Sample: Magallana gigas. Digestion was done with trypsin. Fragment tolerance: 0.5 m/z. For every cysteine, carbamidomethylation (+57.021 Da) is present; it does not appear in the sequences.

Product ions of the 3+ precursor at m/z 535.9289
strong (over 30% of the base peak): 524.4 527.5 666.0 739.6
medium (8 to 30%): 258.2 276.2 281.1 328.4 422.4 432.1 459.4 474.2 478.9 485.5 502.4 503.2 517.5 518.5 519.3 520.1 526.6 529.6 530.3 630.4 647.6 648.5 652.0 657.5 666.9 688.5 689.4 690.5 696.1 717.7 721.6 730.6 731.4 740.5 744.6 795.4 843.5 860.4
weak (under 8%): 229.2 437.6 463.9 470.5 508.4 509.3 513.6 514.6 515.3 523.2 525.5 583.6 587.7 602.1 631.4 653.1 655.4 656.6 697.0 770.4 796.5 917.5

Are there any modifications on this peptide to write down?
No modification to report.

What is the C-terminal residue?
That is lysine (K).

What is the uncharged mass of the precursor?
It comes to 1604.765 Da, via (m/z − 1.00728) × 3.

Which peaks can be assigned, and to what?
258.2 y2-18 | 276.2 y2 | 328.4 y5^2 | 459.4 y7^2 | 503.2 b5 | 518.5 y4 | 530.3 parent-18^3 | 655.4 y5 | 666.0 b12^2 | 689.4 b7 | 696.1 y12^2 | 721.6 b13-18^2 | 730.6 b13^2 or y13-18^2 | 739.6 y13^2 | 770.4 y6 | 917.5 y7

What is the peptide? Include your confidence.
KSSEASVFDHLEEK
Conf.: firm, 99%
Other candidates: n/a

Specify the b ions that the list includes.
b5, b7 and b12.

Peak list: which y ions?
y2, y4, y5, y6, y7, y12 and y13.

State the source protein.
RAP domain-containing protein (A0A8W8NFA8), residues 243 to 256.